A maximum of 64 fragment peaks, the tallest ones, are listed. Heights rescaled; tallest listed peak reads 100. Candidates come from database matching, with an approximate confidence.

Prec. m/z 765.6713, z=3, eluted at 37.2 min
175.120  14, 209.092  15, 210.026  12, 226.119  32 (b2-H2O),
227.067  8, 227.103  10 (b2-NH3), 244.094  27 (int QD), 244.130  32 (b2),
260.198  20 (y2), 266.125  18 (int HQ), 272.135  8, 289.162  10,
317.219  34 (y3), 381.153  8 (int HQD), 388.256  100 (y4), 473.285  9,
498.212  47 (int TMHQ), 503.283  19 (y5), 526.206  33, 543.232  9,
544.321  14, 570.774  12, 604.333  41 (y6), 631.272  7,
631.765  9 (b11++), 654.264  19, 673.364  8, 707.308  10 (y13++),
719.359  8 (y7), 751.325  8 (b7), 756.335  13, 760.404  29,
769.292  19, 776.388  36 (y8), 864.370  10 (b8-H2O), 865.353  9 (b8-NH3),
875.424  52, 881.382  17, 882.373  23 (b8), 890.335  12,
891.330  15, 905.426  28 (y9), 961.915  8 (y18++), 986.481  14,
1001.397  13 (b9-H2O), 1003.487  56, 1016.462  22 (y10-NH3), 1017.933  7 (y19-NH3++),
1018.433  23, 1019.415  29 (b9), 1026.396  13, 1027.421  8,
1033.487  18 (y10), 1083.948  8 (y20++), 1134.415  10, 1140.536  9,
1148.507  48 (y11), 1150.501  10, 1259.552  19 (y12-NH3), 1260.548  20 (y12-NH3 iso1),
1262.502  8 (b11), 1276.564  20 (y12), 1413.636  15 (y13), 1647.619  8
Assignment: KDQ(deam)GGYTMHQDQEGDTDAGLK
Reliability: confident, 98%
Mods: deamidation on Q3; Formula: C93H143N27O39S; Monoisotopic mass: 2293.9757 Da; Backbone bonds with an ion: 16 of 20; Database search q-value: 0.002; From protein: Microtubule-associated protein tau (MAPT, P10636); Position in protein: 24-44; Organism: Homo sapiens; Observed mass: 2293.992 Da; Residues the ladder does not order: G4-T7, L20-K21

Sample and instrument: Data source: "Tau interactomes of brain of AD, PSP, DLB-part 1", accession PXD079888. The biological source of the sample is Homo sapiens. Sample conditions: material: postmortem brain; clinical group: dementia with Lewy bodies; treatment: pull-down with T18 anti-misfolded tau antibody. The peptides come from proteins digested with trypsin. Mass spectrometer Q Exactive, fragmentation HCD.